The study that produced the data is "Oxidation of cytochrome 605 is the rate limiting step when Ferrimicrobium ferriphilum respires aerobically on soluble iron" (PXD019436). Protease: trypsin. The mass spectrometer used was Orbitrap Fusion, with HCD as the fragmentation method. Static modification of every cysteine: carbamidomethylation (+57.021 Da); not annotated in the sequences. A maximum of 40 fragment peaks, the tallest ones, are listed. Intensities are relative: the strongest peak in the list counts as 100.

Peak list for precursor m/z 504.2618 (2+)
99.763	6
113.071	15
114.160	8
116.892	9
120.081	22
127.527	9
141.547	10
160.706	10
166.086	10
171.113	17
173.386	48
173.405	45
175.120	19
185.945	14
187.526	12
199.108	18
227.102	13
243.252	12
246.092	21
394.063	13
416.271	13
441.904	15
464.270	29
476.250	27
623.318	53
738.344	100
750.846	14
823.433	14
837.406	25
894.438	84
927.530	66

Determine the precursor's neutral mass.
Multiplying (m/z − 1.00728) by 2 gives a neutral mass of 1006.509 Da.

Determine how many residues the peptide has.
It contains 9 residues.

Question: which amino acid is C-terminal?
R (arginine).

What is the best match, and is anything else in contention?
LGVDFSVDR
Certainty: high

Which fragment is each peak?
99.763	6 ?
113.071	15 ?
114.160	8 ?
116.892	9 ?
120.081	22 F immonium
127.527	9 ?
141.547	10 ?
160.706	10 ?
166.086	10 ?
171.113	17 b2
173.386	48 ?
173.405	45 ?
175.120	19 y1
185.945	14 ?
187.526	12 ?
199.108	18 ?
227.102	13 ?
243.252	12 ?
246.092	21 ?
394.063	13 ?
416.271	13 ?
441.904	15 ?
464.270	29 ?
476.250	27 y4
623.318	53 y5
738.344	100 y6
750.846	14 ?
823.433	14 ?
837.406	25 y7
894.438	84 y8
927.530	66 ?

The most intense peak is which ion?
m/z 738.344 is y6: the last 6 residues (DFSVDR), charge 1+.

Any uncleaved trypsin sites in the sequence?
None.

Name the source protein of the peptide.
Proline--tRNA ligase (proS, A0A0D8FWE4), residues 366 to 374.

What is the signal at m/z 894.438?
m/z 894.438 is labelled y8, which refers to the last 8 residues (GVDFSVDR), charge 1+.